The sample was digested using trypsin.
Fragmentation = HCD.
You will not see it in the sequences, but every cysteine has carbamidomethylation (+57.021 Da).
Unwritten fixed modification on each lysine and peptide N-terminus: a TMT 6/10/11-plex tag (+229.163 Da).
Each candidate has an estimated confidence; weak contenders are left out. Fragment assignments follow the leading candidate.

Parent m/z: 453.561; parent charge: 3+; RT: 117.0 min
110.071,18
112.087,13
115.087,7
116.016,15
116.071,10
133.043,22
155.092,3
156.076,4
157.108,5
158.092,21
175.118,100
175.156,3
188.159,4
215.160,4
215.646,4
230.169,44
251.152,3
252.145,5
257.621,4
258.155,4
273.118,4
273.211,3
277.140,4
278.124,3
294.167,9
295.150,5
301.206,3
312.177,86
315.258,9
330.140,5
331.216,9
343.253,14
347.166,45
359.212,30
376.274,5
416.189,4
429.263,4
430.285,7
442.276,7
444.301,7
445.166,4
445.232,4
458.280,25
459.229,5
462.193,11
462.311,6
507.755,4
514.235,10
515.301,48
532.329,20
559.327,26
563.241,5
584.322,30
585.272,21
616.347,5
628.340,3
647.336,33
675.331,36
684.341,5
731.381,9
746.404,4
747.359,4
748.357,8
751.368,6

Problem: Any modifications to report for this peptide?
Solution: None to report.

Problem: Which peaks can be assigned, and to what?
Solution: [(110.071, "H immonium"), (112.087, "R-NH3 immonium"), (133.043, "C(cam) immonium"), (157.108, "y1-H2O"), (158.092, "y1-NH3"), (175.118, "y1"), (230.169, "whole tag"), (257.621, "y4++"), (294.167, "y2-H2O"), (295.150, "y2-NH3"), (312.177, "y2"), (331.216, "a1"), (359.212, "b1"), (430.285, "a2"), (458.280, "b2"), (514.235, "y4"), (515.301, "b3"), (585.272, "y5"), (647.336, "a4"), (675.331, "b4"), (684.341, "y6")]

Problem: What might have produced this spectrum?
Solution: EVGCVASDHR (confidence 99%)

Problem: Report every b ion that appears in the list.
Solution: b1, b2, b3 and b4.

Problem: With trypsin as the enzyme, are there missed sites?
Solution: Zero.

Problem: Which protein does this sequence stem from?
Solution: Uncharacterized protein (CHLRE_17g728650v5, A0A2K3CQT7), residues 548 to 557.